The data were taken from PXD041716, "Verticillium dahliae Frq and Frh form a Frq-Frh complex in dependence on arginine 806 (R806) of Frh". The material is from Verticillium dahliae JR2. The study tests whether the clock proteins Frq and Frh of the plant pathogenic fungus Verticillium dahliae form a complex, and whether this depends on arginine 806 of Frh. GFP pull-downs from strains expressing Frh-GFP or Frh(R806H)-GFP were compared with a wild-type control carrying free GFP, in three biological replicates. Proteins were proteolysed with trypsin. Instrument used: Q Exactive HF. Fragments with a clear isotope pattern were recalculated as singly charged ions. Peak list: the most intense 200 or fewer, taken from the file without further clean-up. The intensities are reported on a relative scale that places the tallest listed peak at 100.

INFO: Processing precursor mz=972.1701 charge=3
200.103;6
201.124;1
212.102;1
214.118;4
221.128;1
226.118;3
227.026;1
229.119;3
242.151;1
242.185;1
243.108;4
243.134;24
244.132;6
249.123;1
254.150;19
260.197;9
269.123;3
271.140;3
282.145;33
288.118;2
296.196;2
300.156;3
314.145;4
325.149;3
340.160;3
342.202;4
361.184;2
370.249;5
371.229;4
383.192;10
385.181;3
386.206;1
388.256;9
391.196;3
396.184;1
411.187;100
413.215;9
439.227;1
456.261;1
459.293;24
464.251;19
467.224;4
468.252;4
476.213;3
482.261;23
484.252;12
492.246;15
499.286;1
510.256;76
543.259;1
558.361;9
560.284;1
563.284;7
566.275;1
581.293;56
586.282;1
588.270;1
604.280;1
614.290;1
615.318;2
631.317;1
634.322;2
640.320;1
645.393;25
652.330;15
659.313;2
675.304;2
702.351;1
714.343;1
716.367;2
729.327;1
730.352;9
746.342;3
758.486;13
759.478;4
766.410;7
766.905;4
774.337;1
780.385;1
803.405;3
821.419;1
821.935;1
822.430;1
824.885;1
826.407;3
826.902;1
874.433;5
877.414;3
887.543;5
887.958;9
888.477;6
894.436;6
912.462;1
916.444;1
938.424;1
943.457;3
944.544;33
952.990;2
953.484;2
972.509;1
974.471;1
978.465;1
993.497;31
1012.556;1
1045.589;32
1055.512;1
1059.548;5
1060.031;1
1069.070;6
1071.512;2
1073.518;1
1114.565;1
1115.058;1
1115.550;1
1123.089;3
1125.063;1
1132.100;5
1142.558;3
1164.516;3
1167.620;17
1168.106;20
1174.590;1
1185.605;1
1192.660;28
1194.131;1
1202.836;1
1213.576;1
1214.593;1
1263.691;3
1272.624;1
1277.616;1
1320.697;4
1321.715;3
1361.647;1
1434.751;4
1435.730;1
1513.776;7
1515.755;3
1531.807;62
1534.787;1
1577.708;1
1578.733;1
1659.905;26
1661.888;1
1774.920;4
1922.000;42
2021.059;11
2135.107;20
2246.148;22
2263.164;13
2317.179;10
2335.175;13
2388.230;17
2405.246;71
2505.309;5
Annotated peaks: b4 (411.187), b5 (510.256), y23 (2405.246), y15 (1531.807), b6 (581.293), y18 (1922.000), y9 (944.544), b3 (282.145), y10 (1045.589), b10 (993.497), y11 (1192.660), y16 (1659.905), y6 (645.393), y4 (459.293), int. LE (243.134), a5 (482.261), y21-NH3 (2246.148), y20 (2135.107), a3 (254.150), y22++ (1167.620), y23-NH3 (2388.230), b7 (652.330), b5-H2O (492.246), y21 (2263.164), y7 (758.486), y19 (2021.059), y22-NH3 (2317.179), a4 (383.192), y2 (260.197), y3 (388.256), y5 (558.361), y17++ (887.958), int. AQNV (413.215), b6-H2O (563.284), y15++ (766.410), int. AQ (200.103), b9 (894.436), y21++ (1132.100), y20-NH3++ (1059.548), y3-NH3 (371.229), y17 (1774.920), int. LEV (342.202), y13 (1320.697), int. AQN (314.145), y15++ 13C (766.905), y14 (1434.751), int. QN (243.108), int. NV (214.118), b9-NH3 (877.414), b16++ (826.407), int. FDK (391.196), int. GLE (300.156), int. AAQN (385.181), int. EV (229.119), int. PNG (269.123), y12 (1263.691), y21-H2O++ (1123.089), int. PNGA (340.160), int. NVFD (476.213), int. AAQ (271.140), int. NVF (361.184), y18-NH3++ 13C (953.484), int. TGE (288.118), y18-NH3++ (952.990), b7-H2O (634.322), b8 (780.385), int. FT (249.123), int. QL (242.151), int. FT-CO (221.128), y23-H2O++ (1194.131), int. SVAQ (386.206), int. IS (201.124), int. PN (212.102), b16++ 13C (826.902), y16-NH3++ 13C (822.430), y2-H2O (242.185), y16-NH3++ (821.935)
Plausible peptides:
  (pyro)-QGLEVAAQNVFDKPNGAFTGEISVAQLK	almost certain
Calculated monoisotopic mass: 2913.4872 Da | Precursor mass error: +0.4 ppm | Backbone bonds with an ion: 23 of 27 | Protein match: Triosephosphate isomerase (BJF96_g1677, A0A2J8EY50) | Protein's organism: Verticillium dahliae | Order taken from the database: Q1-L3, G20-E21, L27-K28